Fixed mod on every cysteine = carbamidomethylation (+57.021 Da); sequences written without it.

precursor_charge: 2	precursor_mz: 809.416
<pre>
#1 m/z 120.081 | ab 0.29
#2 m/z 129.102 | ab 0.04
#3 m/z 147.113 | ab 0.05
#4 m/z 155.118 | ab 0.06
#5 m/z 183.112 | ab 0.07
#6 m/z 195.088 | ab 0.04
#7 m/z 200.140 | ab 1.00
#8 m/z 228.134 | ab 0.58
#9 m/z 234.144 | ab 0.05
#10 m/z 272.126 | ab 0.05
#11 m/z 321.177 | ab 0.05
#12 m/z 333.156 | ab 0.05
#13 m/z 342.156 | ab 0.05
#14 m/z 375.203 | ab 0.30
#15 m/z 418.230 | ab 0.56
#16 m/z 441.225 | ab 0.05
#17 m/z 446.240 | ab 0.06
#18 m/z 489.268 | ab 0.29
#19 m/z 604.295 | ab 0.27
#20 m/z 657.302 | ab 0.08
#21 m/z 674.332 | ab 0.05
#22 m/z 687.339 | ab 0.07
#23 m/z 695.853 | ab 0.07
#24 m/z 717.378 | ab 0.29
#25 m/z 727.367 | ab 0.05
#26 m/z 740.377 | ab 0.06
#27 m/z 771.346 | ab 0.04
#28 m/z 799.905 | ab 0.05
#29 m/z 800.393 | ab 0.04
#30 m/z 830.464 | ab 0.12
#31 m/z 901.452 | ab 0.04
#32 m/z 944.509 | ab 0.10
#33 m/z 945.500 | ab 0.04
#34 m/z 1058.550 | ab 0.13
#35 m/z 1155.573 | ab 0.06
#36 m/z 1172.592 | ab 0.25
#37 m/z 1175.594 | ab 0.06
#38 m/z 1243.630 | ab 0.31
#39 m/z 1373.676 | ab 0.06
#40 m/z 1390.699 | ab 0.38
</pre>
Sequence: NIFANNNIIDAPSSK, 0.99
Formula: C70H112N20O24 | Theoretical neutral mass: 1616.8158 Da | Share of listed intensity explained: 91% | Protein match: Alkylglycerone-phosphate synthase (WBGene00092463, A0A2A6CE24) | Species: Pristionchus pacificus | Residues whose order the peaks leave open: N1-I2
Peak identities: {"147.113": "y1", "234.144": "y2", "321.177": "y3", "418.230": "y4", "489.268": "y5", "604.295": "y6", "717.378": "y7", "830.464": "y8", "944.509": "y9", "1058.550": "y10", "1172.592": "y11", "1243.630": "y12", "1390.699": "y13", "695.853": "y13^2+", "228.134": "b2", "375.203": "b3", "446.240": "b4", "674.332": "b6", "901.452": "b8", "129.102": "y1-18", "1155.573": "y11-17", "1373.676": "y13-17", "687.339": "y13-17^2+", "657.302": "b6-17", "771.346": "b7-17", "200.140": "a2", "272.126": "internal PSS", "333.156": "internal FAN", "120.081": "imm(F)"}

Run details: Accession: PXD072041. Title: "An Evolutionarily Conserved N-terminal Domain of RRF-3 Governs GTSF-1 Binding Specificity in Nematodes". Species in the dataset: Caenorhabditis briggsae and Pristionchus pacificus. Sample conditions: material: whole animals (gravid adults); genotype: wild type; treatment: IgG control (rabbit IgG); time: adult; extract: immunoprecipitation. Enzymatic digestion was performed using trypsin. MS instrument: Q Exactive Plus | fragmentation: HCD.